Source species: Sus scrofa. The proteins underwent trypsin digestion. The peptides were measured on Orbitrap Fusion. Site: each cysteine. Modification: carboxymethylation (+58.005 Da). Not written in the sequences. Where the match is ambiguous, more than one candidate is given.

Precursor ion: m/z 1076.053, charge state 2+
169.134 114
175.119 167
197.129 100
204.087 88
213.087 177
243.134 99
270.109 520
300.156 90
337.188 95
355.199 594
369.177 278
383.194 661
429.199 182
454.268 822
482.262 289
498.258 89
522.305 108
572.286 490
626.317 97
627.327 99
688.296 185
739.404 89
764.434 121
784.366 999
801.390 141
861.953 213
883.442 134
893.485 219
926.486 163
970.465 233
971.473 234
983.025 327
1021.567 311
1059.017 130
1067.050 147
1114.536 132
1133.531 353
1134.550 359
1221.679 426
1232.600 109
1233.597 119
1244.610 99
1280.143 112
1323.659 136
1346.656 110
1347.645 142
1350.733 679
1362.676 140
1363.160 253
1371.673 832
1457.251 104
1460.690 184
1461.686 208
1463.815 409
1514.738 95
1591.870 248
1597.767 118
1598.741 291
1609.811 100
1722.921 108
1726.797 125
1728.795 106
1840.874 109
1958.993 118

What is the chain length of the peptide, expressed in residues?
18 residues long.

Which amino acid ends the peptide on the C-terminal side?
R (arginine).

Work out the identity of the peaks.
  175.119 y1 +R
  522.305 y4 +AYL
  764.434 y6 +EL
  893.485 y7 +E
  1021.567 y8 +K
  1221.679 y10 +SL
  1350.733 y11 +E
  1463.815 y12 +I
  1591.870 y13 +Q
  1722.921 y14 +M
  861.953 y14²⁺
  926.486 y15²⁺ +E
  983.025 y16²⁺ +L
  300.156 b3 +ADL
  429.199 b4 +E
  688.296 b6 +MQ
  801.390 b7 +I
  784.366 b7-NH3
  1958.993 b17-H2O
  1067.050 precursor-H2O²⁺

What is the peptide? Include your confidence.
ADLEMQIESLKEELAYLR
Conf.: very high
Further peaks fit a co-eluting peptide: VPDGLPSALEQLYLEHNNVYSVPDSYFR (3+), giving b2 197.129, b4 369.177, b5 482.262, y4 572.286, y8 970.465, y9 1133.531, y10 1232.600, y12 1460.690, y14 1726.797